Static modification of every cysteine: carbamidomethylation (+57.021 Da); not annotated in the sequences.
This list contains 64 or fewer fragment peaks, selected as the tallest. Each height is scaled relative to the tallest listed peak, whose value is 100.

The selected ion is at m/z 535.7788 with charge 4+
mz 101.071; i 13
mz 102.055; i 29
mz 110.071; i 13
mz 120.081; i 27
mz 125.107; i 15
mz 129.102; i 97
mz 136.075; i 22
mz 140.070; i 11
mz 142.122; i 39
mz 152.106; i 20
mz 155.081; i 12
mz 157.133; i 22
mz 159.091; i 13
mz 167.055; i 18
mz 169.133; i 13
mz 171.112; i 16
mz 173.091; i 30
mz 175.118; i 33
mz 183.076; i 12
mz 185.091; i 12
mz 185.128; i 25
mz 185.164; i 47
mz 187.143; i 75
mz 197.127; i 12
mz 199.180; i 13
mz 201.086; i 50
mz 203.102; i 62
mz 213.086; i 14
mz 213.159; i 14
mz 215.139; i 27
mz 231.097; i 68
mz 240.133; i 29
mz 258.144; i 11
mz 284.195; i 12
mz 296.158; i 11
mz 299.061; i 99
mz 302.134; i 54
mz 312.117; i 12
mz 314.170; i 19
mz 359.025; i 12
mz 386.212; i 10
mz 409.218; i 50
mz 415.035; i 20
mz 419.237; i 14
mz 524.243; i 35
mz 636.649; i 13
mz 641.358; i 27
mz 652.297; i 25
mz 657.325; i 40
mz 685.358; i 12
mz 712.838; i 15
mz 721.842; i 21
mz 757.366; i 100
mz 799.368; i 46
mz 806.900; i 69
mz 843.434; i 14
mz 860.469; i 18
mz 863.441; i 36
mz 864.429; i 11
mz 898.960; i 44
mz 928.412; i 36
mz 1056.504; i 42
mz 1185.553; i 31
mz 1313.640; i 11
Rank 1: LTEALVAEKEKEFQDYAR (prob. 0.99)
Elemental formula: C95H150N24O32 | Monoisotopic mass: 2139.0848 Da | Precursor mass error: +0.6 ppm | Explained intensity: 71% | Bonds covered: 15 of 17 | Protein match: Cilia- and flagella- associated protein 210 (CFAP210, Q0VFZ6) | Organism: Homo sapiens | Measured neutral mass: 2139.086 Da
Assigned peaks: y1 +R 175.118, y3 +YA 409.218, y4 +D 524.243, y5 +Q 652.297, y6 +F 799.368, y7 +E 928.412, y8 +K 1056.504, y9 +E 1185.553, y10 +K 1313.640, y10(2+) 657.325, y11(2+) +E 721.842, y12(2+) +A 757.366, y13(2+) +V 806.900, y14(2+) +L 863.441, y15(2+) +A 898.960, b2 +LT 215.139, y11-H2O(2+) 712.838, b2-H2O 197.127, a2 187.143, int(AL-CO) 157.133, int(VA) 171.112, int(EA-CO) 173.091, int(EA-H2O) 183.076, int(AL) 185.128, int(LV-CO) 185.164, int(EA) 201.086, int(TE-CO) 203.102, int(TE-H2O) 213.086, int(LV) 213.159, int(TE) 231.097, int(EK-H2O) 240.133, int(EK) 258.144, int(ALV) 284.195, int(EAL-H2O) 296.158, int(TEA) 302.134, int(EAL) 314.170, imm. Q 101.071, imm. E 102.055, imm. F 120.081, imm. Y 136.075

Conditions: This one is from Homo sapiens. Sample details: material: ejaculated spermatozoa. Proteins were proteolysed with trypsin. Fragmentation: HCD.